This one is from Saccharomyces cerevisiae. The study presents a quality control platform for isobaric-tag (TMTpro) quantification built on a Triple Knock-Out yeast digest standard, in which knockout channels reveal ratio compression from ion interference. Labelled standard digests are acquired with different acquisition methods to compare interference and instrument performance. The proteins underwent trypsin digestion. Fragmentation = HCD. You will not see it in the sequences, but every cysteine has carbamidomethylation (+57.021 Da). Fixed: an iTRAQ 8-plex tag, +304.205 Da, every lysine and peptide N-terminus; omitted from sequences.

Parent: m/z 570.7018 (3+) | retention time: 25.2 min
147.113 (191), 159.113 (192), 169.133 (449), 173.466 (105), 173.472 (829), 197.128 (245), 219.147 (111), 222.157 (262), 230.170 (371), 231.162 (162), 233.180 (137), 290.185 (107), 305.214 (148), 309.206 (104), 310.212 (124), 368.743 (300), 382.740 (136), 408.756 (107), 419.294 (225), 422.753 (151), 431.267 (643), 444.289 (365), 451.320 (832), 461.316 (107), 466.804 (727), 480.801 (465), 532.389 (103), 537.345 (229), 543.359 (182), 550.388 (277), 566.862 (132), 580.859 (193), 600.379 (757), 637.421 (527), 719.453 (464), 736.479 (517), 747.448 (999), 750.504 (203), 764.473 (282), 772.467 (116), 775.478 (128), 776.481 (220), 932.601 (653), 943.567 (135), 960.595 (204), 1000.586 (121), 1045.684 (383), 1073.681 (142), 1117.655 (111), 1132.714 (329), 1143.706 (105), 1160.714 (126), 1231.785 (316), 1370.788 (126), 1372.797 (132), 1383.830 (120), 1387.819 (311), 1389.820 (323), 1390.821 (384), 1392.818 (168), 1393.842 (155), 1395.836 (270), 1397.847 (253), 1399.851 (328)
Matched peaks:
- 169.133: internal-PV-CO
- 197.128: internal-PV
- 231.162: b1^2+
- 305.214: intact tag
- 309.206: b3^2+
- 310.212: y3-H2O^2+
- 382.740: b4^2+
- 422.753: b5-NH3^2+
- 431.267: b5^2+
- 451.320: y1
- 461.316: b1
- 480.801: b6^2+
- 532.389: a2
- 537.345: b7^2+
- 543.359: b2-NH3
- 550.388: y2
- 566.862: y8-H2O^2+
- 580.859: b8^2+
- 600.379: b3-NH3
- 637.421: y3
- 736.479: a4
- 747.448: b4-NH3
- 750.504: y4
- 764.473: b4
- 932.601: a6
- 943.567: b6-NH3
- 960.595: b6
- 1045.684: a7
- 1073.681: b7
- 1132.714: y8-H2O
- 1160.714: b8
- 1231.785: y9-H2O
Candidates, best first: {"RVGFPVLSVK": 0.99}
Elemental formula: C66[13C]14H136N20[15N]2O18 | Monoisotopic mass: 1709.0813 Da | Error: +1.3 ppm | Explained intensity: 57% | Bonds covered: 8 of 9 | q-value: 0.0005 | Precursor neutral mass: 1709.084 Da | Order not fixed by the main ion series: V2-G3